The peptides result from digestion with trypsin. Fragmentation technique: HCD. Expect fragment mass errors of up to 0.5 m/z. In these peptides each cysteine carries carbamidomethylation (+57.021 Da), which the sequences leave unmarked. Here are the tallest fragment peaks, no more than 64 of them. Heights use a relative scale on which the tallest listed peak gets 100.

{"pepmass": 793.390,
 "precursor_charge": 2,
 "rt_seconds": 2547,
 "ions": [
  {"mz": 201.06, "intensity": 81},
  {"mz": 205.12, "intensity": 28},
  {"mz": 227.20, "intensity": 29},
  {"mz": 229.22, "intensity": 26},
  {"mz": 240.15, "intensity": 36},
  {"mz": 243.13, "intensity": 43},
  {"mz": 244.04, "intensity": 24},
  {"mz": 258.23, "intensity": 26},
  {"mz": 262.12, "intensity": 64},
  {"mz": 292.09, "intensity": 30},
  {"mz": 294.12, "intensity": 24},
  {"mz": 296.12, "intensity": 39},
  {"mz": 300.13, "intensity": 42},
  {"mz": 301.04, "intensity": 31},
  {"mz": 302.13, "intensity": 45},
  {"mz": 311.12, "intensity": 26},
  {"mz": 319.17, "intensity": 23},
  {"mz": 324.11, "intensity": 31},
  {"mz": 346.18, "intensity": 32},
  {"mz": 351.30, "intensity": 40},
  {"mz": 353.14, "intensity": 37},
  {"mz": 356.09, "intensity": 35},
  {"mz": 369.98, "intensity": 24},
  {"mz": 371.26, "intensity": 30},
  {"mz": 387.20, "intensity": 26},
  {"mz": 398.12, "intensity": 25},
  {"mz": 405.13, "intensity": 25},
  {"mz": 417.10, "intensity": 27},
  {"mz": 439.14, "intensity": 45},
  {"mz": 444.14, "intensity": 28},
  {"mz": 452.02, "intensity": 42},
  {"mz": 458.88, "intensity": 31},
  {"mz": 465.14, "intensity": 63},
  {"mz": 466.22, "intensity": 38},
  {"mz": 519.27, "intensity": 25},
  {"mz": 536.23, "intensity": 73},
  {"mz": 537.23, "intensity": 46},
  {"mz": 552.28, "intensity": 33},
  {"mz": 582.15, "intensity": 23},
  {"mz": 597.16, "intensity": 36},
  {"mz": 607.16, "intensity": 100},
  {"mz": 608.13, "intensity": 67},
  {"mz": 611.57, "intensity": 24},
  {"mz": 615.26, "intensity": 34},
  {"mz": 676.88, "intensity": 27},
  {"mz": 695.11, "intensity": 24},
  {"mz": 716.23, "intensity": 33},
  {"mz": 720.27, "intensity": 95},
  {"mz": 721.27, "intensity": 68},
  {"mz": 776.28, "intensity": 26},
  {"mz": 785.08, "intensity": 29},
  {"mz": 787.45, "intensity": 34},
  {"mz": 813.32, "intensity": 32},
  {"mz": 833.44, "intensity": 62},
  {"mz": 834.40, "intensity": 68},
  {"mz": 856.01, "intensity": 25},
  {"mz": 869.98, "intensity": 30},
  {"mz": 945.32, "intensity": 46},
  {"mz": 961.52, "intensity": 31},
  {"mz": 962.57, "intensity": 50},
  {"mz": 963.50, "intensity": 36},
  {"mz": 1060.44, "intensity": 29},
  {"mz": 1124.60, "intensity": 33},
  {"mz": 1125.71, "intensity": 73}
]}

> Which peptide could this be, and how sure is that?
AETCYQLLAANGFK (prob. 0.99)

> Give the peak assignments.
201.06 = b2 | 294.12 = y2 | 302.13 = b3 | 351.30 = y3 | 444.14 = b4-H2O | 465.14 = y4 | 519.27 = y5-NH3 | 536.23 = y5 | 607.16 = b5-H2O or y6 | 720.27 = y7 | 833.44 = y8 | 961.52 = y9 | 1124.60 = y10

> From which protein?
Uncharacterized protein YeaA (yeaA, O34803), residues 178 to 191.

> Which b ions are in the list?
b2 and b3.

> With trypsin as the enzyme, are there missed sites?
None.